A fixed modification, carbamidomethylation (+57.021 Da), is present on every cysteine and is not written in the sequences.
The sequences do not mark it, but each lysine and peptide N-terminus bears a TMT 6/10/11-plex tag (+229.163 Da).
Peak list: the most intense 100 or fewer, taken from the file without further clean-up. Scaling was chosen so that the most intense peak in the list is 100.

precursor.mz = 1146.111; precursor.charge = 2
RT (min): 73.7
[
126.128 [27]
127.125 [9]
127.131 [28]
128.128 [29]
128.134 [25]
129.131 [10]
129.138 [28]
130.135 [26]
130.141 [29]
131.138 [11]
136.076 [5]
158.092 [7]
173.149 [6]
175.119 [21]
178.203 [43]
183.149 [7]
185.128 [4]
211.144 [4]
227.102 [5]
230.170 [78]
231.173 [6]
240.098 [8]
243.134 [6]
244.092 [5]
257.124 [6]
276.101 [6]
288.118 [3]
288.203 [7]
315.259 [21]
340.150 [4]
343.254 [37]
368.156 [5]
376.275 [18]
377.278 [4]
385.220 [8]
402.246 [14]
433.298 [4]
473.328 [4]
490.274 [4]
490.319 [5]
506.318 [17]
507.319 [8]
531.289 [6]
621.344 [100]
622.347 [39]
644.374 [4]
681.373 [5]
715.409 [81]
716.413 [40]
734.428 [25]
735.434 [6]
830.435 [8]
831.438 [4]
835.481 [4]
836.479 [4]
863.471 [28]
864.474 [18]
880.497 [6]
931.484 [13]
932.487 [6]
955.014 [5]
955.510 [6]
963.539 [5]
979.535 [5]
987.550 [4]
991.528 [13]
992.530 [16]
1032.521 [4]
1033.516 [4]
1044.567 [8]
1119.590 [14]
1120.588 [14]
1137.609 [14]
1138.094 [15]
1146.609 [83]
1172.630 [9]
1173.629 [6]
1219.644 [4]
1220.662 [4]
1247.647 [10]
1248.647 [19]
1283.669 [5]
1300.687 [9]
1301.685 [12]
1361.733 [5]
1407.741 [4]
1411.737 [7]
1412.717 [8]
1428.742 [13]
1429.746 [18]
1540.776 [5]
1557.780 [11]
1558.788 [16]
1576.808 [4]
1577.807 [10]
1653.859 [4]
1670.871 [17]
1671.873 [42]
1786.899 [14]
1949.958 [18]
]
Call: LYDIEQQQITDALENIR [0.99]
Modified residues: only the fixed ones; Molecular formula: C97[13C]4H164N25[15N]O34; Calculated monoisotopic mass: 2290.2008 Da; Bonds covered: 16 of 16; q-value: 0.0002; Protein match: Lambda-crystallin homolog (Cryl1, Q99KP3); Precursor neutral mass: 2290.207 Da; Residues whose order the peaks leave open: none
Fragment assignments: 175.119 (y1 +R) | 288.203 (y2 +I) | 402.246 (y3 +N) | 531.289 (y4 +E) | 644.374 (y5 +L) | 715.409 (y6 +A) | 830.435 (y7 +D) | 931.484 (y8 +T) | 1044.567 (y9 +I) | 1172.630 (y10 +Q) | 1300.687 (y11 +Q) | 1428.742 (y12 +Q) | 1557.780 (y13 +E) | 1670.871 (y14 +I) | 343.254 (b1 +L) | 506.318 (b2 +Y) | 621.344 (b3 +D) | 734.428 (b4 +I) | 863.471 (b5 +E) | 991.528 (b6 +Q) | 1119.590 (b7 +Q) | 1247.647 (b8 +Q) | 1576.808 (b11 +ITD) | 158.092 (y1-NH3) | 385.220 (y3-NH3) | 1283.669 (y11-NH3) | 1558.788 (b11-H2O) | 315.259 (a1) | 835.481 (a5) | 963.539 (a6) | 1219.644 (a8) | 185.128 (AL internal) | 243.134 (IE internal) | 244.092 (EN internal) | 257.124 (QQ internal) | 288.118 (TDA internal) | 136.076 (immonium Y) | 230.170 (tag ion) | 126.128 (tag reporter) | 127.125 (tag reporter) | 127.131 (tag reporter) | 128.128 (tag reporter) | 128.134 (tag reporter) | 129.131 (tag reporter) | 129.138 (tag reporter) | 130.135 (tag reporter) | 130.141 (tag reporter) | 131.138 (tag reporter) | 231.173 (tag ion isotope) | 507.319 (b2 isotope) | 622.347 (b3 isotope) | 716.413 (y6 isotope) | 735.434 (b4 isotope) | 831.438 (y7 isotope) | 836.479 (a5 isotope) | 864.474 (b5 isotope) | 932.487 (y8 isotope) | 992.530 (b6 isotope) | 1120.588 (b7 isotope) | 1173.629 (y10 isotope) | 1301.685 (y11 isotope) | 1429.746 (y12 isotope)

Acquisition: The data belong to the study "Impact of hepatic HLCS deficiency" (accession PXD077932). The sample was sourced from Mus musculus. Protein cleavage by trypsin. Spectra from Orbitrap Fusion Lumos, fragmentation method HCD.